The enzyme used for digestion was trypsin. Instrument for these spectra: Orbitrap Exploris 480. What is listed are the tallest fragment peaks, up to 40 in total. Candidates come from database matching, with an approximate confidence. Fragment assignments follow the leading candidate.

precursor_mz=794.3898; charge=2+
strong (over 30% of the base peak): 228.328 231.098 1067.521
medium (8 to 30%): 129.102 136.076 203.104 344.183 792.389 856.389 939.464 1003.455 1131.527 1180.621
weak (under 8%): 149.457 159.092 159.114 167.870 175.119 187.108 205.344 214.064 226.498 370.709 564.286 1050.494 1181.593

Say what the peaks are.
  175.119 y1
  564.286 y4
  856.389 y6
  1003.455 y7
  1131.527 y8
  231.098 b2
  344.183 b3
  792.389 y6-CH4SO
  939.464 y7-CH4SO
  1067.521 y8-CH4SO
  203.104 a2
  136.076 immonium Y

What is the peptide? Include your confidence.
TELLQFYEELM[+15.9949]R
Conf.: 99%
Competing matches: none

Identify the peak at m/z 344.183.
m/z 344.183 is identified as b3, representing the first 3 residues (TEL), charge 1+.